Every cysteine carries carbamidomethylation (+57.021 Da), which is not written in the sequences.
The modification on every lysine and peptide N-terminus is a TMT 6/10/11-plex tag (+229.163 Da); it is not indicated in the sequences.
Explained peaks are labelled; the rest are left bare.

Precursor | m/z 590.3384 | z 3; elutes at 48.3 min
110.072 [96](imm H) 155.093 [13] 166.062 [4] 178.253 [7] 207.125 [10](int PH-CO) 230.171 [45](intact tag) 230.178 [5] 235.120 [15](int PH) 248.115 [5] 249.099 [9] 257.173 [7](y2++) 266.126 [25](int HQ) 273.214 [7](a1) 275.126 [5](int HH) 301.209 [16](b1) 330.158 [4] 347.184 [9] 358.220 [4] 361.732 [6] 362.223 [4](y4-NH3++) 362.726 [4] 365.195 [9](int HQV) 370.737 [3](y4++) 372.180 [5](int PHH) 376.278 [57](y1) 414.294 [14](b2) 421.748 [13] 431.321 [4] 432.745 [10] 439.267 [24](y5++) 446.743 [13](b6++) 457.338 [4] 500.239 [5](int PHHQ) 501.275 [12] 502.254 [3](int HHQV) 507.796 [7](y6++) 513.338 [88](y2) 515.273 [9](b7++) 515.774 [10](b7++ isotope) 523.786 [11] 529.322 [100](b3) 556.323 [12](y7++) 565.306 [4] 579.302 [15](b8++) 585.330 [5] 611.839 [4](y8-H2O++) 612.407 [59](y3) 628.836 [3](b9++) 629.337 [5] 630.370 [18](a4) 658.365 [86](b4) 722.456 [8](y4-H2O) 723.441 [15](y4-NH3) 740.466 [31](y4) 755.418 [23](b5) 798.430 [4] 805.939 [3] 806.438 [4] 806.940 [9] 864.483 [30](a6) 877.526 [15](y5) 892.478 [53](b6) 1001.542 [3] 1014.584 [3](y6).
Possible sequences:
  ALDEPHHQVHK (prob. 99%)
PTMs: only the fixed ones; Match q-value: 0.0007; Protein: Methyl-accepting chemotaxis sensory transducer (Dhaf_4430, B8FVN3); Species: Desulfitobacterium hafniense; Measured neutral mass: 1767.993 Da

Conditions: Sample origin: Desulfitobacterium hafniense DCB-2. Conditions of this sample: strain: DCB-2; material: cells; extract: OFF-Gel peptide fraction; fraction: 08. Proteins were proteolysed with trypsin. The mass spectrometer used was Orbitrap Fusion Lumos, with HCD as the fragmentation method.